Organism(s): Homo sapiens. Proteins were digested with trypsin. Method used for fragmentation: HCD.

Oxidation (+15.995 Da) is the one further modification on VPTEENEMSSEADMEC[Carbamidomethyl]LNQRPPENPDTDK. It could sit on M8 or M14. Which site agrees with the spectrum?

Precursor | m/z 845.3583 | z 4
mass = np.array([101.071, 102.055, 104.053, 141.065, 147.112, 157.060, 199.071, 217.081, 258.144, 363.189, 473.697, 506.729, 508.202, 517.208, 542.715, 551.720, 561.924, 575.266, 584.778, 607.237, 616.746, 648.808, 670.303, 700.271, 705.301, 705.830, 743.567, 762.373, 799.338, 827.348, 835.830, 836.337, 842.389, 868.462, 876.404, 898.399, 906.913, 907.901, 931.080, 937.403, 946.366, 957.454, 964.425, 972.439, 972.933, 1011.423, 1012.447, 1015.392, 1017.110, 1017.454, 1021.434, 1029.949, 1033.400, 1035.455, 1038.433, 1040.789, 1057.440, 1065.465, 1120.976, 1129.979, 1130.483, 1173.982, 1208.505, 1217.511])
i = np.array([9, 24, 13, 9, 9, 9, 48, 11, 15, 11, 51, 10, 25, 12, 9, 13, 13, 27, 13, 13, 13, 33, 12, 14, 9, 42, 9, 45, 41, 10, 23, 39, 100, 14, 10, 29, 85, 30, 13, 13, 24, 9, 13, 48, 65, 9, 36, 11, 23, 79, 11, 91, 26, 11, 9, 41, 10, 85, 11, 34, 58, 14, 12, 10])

Localized to M8: VPTEENEM[Oxidation]SSEADMEC[Carbamidomethyl]LNQRPPENPDTDK. Ion(s) y16²⁺ at 972.439, y17²⁺ at 1029.949 and y18²⁺ at 1065.465: match for M8, no match for M14.

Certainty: firm, 99%
Marked peaks:
842.389 → y14²⁺
1029.949 → y17²⁺
1065.465 → y18²⁺
906.913 → y15²⁺
972.933 → y16²⁺ M+1
1130.483 → y19²⁺ M+1
972.439 → y16²⁺
199.071 → internal SE-H2O
762.373 → y13²⁺
705.830 → y12²⁺
799.338 → b7
1012.447 → y9
1129.979 → y19²⁺
648.808 → y11²⁺
898.399 → y15-NH3²⁺
575.266 → y5
1033.400 → b9
102.055 → imm E
946.366 → b8
700.271 → internal PTEENE
584.778 → y10²⁺
104.053 → imm M
561.924 → y14³⁺
1208.505 → y21-NH3²⁺
670.303 → b6
517.208 → internal EC[Carbamidomethyl]LN
363.189 → y3
1021.434 → y17-NH3²⁺
217.081 → internal SE
1120.976 → y19-H2O²⁺
1015.392 → b9-H2O
506.729 → y9²⁺
147.112 → y1
101.071 → imm Q